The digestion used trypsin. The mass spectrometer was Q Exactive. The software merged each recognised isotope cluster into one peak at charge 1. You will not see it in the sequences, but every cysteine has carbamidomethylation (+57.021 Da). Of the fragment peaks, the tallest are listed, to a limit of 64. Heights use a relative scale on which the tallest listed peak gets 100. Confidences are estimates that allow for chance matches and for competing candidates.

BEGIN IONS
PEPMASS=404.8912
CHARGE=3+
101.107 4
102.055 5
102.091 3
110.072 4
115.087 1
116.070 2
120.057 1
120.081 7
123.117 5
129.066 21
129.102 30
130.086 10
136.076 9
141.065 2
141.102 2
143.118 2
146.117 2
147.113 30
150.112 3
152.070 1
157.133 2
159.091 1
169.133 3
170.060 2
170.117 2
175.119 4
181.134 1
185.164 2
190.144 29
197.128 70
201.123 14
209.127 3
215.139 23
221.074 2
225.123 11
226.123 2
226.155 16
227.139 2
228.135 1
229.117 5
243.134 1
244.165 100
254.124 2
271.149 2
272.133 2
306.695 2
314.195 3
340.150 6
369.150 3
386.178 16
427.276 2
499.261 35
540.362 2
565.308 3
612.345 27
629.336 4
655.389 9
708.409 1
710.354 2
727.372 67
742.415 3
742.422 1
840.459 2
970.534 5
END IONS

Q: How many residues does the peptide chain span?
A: 10 residues in total.

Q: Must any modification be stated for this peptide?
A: None.

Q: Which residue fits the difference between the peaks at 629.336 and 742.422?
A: A gap of 113.086 fits leucine or isoleucine (L/I), residue mass 113.084.

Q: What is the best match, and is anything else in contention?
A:
1. EIDLINRDPK (confidence 98%)

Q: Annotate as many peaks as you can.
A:
101.107 → Imm-K
102.055 → a1
129.102 → y1-H2O
130.086 → y1-NH3
147.113 → y1
215.139 → a2
225.123 → b2-H2O
226.155 → y2-H2O
227.139 → y2-NH3
243.134 → b2
244.165 → y2
340.150 → b3-H2O
386.178 → int. NRD
499.261 → int. INRD
629.336 → y5
742.422 → y6
970.534 → y8

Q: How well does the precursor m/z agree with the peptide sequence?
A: Error +0.6 ppm vs. calculated m/z 404.8909.